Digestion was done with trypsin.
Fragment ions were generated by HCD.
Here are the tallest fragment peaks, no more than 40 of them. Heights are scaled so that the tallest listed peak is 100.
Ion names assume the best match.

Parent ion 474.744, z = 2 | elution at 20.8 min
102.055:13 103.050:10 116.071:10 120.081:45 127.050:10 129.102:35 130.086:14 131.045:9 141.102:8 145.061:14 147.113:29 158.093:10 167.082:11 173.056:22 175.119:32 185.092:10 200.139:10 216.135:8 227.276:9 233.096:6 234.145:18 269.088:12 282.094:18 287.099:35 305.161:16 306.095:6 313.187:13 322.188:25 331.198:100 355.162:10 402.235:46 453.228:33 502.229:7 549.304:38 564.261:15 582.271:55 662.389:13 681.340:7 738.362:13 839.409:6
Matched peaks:
  147.11 y1
  234.15 y2
  331.20 y3
  402.24 y4
  549.30 y5
  662.39 y6
  173.06 b2
  287.10 b3
  129.10 y1-H2O
  130.09 y1-NH3
  216.14 y2-H2O
  313.19 y3-H2O
  269.09 b3-H2O
  145.06 a2
  167.08 int(PS-H2O)
  185.09 int(PS)
  120.08 immonium F
Likeliest peptide: DGNIFAPSK, high, 99%
Monoisotopic mass: 947.4712 Da; Intensity explained: 58%; Cleavages seen: 7 of 8; Precursor neutral mass: 947.473 Da